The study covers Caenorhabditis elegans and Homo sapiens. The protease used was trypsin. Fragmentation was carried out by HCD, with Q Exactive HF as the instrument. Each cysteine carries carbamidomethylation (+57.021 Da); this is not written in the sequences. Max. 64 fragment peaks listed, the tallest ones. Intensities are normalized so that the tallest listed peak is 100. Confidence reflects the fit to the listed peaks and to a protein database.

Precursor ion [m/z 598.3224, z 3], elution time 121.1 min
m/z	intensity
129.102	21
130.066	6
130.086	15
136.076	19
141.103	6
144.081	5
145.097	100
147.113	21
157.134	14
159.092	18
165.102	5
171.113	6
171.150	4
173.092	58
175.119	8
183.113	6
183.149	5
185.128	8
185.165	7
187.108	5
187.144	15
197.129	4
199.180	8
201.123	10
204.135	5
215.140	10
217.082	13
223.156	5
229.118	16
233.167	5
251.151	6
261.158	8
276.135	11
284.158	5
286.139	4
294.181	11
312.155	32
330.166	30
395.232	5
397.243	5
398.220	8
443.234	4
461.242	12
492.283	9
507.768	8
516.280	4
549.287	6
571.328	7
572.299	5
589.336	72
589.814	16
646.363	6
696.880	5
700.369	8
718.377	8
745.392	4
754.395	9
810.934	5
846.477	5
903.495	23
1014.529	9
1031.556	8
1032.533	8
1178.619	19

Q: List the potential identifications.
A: TAIDTIFQGKEPPTFK (very high, 99%)

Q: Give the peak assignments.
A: y1-H2O at 129.102 | y1-NH3 at 130.086 | a2 at 145.097 | y1 at 147.113 | int(AI-CO) at 157.134 | b2 at 173.092 | int(AI) at 185.128 | int(TI-CO) at 187.144 | int(TI-H2O) at 197.129 | int(ID-CO) at 201.123 | int(TI) at 215.140 | int(DT) at 217.082 | int(ID) at 229.118 | int(IF-CO) at 233.167 | int(IF) at 261.158 | int(FQ) at 276.135 | y2 at 294.181 | int(IDT-H2O) at 312.155 | int(IDT) at 330.166 | y3 at 395.232 | y4 at 492.283 | y9-NH3++ at 507.768 | y9++ at 516.280 | y5-H2O at 571.328 | y5 at 589.336 | y10++ at 589.814 | y11++ at 646.363 | y12++ at 696.880 | y6-H2O at 700.369 | y6 at 718.377 | y13-H2O++ at 745.392 | y13++ at 754.395 | y14++ at 810.934 | y7 at 846.477 | y8 at 903.495 | y9-NH3 at 1014.529 | y9 at 1031.556 | y10 at 1178.619

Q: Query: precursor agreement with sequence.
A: The m/z should be 598.3208 in theory, so the error is +2.6 ppm.

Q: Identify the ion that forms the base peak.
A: It is a2 at m/z 145.097: the first 2 residues (TA), charge 1+, minus CO.

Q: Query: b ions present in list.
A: b2.

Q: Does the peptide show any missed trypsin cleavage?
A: It contains 1, located after K10.